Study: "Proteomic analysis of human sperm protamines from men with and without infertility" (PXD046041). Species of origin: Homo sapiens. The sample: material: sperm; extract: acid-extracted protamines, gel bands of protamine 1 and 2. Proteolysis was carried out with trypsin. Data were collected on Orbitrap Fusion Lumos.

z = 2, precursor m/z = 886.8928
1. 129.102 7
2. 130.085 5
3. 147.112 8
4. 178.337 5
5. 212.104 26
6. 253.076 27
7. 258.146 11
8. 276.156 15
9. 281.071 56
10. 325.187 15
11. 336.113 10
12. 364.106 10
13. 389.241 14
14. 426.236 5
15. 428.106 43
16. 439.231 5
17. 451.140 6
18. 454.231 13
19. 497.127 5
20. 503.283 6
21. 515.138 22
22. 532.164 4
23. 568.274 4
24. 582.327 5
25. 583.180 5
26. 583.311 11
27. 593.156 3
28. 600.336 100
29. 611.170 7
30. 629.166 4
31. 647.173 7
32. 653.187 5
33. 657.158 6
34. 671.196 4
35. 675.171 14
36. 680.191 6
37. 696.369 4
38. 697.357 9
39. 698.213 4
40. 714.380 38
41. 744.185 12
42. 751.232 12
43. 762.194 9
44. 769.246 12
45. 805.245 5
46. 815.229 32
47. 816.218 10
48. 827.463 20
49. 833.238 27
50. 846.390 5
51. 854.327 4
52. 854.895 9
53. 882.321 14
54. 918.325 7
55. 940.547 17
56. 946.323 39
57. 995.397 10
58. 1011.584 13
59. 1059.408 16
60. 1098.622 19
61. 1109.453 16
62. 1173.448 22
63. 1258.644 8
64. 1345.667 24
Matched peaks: 147.112 y1+ +K, 276.156 y2+ +E, 389.241 y3+ +L, 503.283 y4+ +N, 600.336 y5+ +P, 714.380 y6+ +N, 827.463 y7+ +L, 940.547 y8+ +L, 1011.584 y9+ +A, 1098.622 y10+ +S, 1258.644 y11+ +C[+57.0215], 281.071 b2+ +C[+39.9949]H, 428.106 b3+ +M[+15.9949], 515.138 b4+ +S, 675.171 b5+ +C[+57.0215], 762.194 b6+ +S, 833.238 b7+ +A, 946.323 b8+ +L, 1059.408 b9+ +L, 1173.448 b10+ +N, 129.102 y1-H2O+, 130.085 y1-NH3+, 258.146 y2-H2O+, 582.327 y5-H2O+, 583.311 y5-NH3+, 696.369 y6-H2O+, 697.357 y6-NH3+, 364.106 b3-CH4SO+, 451.140 b4-CH4SO+, 497.127 b4-H2O+, 611.170 b5-CH4SO+, 657.158 b5-H2O+, 744.185 b6-H2O+, 769.246 b7-CH4SO+, 815.229 b7-H2O+, 882.321 b8-CH4SO+, 1109.453 b10-CH4SO+, 253.076 a2+, 647.173 a5+, 805.245 a7+, 918.325 a8+, 854.895 precursor-CH4SO++, 212.104 internal-NP, 325.187 internal-LNP, 439.231 internal-LNPN, 454.231 internal-PNLE, 532.164 internal-HM[+15.9949]SC[+57.0215]
Top candidate: C[+39.9949]HM[+15.9949]SC[+57.0215]SALLNPNLEK 75%